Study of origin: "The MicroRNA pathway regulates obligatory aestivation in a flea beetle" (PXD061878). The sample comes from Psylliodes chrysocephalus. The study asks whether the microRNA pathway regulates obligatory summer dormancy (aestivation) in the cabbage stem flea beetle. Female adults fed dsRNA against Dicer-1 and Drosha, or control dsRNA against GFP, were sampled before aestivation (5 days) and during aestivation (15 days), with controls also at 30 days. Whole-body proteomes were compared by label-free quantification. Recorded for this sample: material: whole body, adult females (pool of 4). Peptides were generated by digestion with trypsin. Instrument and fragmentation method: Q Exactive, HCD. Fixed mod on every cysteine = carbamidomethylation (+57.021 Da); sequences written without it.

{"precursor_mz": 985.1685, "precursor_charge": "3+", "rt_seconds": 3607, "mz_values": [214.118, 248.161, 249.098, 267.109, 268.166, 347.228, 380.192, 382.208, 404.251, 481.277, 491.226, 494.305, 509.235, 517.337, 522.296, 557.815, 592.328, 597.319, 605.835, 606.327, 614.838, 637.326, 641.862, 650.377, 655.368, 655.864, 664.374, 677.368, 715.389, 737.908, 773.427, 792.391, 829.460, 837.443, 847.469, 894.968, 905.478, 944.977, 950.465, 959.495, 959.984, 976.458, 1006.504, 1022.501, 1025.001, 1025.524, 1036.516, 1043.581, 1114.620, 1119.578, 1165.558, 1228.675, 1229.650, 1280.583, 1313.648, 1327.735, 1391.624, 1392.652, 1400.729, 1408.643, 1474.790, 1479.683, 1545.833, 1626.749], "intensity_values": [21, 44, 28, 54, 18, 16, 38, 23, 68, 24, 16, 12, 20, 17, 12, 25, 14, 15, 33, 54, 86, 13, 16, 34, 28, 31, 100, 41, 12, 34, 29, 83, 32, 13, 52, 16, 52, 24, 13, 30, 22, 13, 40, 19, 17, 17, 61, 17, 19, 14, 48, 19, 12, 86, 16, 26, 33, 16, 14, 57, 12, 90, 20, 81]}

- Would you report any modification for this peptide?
  The answer is no.

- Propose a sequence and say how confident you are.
  #1 EHLEKPIPVANVFAQDEMIDCIGVTK, very high, 99%

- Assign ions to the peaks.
  248.161 -> y2, 347.228 -> y3, 404.251 -> y4, 517.337 -> y5, 677.368 -> y6, 792.391 -> y7, 905.478 -> y8, 1036.516 -> y9, 1165.558 -> y10, 1280.583 -> y11, 1408.643 -> y12, 1479.683 -> y13, 1626.749 -> y14, 267.109 -> b2, 380.192 -> b3, 509.235 -> b4, 637.326 -> b5, 847.469 -> b7, 1043.581 -> b9, 522.296 -> b9(2+), 1114.620 -> b10, 557.815 -> b10(2+), 1228.675 -> b11, 614.838 -> b11(2+), 1327.735 -> b12, 664.374 -> b12(2+), 1474.790 -> b13, 737.908 -> b13(2+), 1545.833 -> b14, 773.427 -> b14(2+), 837.443 -> b15(2+), 894.968 -> b16(2+), 959.495 -> b17(2+), 1025.001 -> b18(2+), 1391.624 -> y12-17, 249.098 -> b2-18, 491.226 -> b4-18, 829.460 -> b7-18, 605.835 -> b11-18(2+), 606.327 -> b11-17(2+), 655.368 -> b12-18(2+), 655.864 -> b12-17(2+), 214.118 -> internal-NV, 268.166 -> internal-PVA, 382.208 -> internal-PVAN, 481.277 -> internal-PVANV

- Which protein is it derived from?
  60S ribosomal protein L3 (PSYICH_LOCUS1851, A0A9P0CJ05), residues 147 to 172.

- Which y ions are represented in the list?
  y2, y3, y4, y5, y6, y7, y8, y9, y10, y11, y12, y13 and y14.